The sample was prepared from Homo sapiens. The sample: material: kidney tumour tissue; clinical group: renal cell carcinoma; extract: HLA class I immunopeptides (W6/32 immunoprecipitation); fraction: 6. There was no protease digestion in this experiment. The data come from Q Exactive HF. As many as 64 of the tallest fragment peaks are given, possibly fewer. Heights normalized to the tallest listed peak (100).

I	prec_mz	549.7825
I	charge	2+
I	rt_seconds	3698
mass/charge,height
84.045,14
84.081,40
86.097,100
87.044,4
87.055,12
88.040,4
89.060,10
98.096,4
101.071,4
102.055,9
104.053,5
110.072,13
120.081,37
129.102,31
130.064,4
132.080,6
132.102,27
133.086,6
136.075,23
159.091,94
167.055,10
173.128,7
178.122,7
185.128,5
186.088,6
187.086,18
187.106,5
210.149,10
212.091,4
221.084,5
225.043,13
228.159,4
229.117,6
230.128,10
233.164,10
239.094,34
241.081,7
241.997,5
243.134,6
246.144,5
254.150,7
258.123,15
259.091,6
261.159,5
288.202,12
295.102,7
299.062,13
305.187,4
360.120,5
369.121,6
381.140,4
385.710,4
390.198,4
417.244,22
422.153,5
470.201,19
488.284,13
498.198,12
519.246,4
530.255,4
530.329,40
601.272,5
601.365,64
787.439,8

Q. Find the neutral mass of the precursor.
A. The m/z less the proton mass (1.00728), all multiplied by 2, is 1097.550 Da.

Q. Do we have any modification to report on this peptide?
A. Yes. Modification(s): cyclisation to pyroglutamate on the N-terminus.

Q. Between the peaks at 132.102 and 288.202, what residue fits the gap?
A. Measured gap 156.100 versus residue mass 156.101: a match to arginine (R).

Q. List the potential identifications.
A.
- (-17.03)-QEAWALERL [0.99]

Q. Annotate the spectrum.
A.
84.045	a1
86.097	imm L/I
101.071	imm Q
102.055	imm E
132.102	y1
159.091	imm W
185.128	internal-AL
230.128	internal-AW-CO
241.081	b2
243.134	internal-LE
258.123	internal-AW
288.202	y2
385.710	y6-NH3++
417.244	y3
470.201	a4
498.198	b4
530.329	y4
601.365	y5
787.439	y6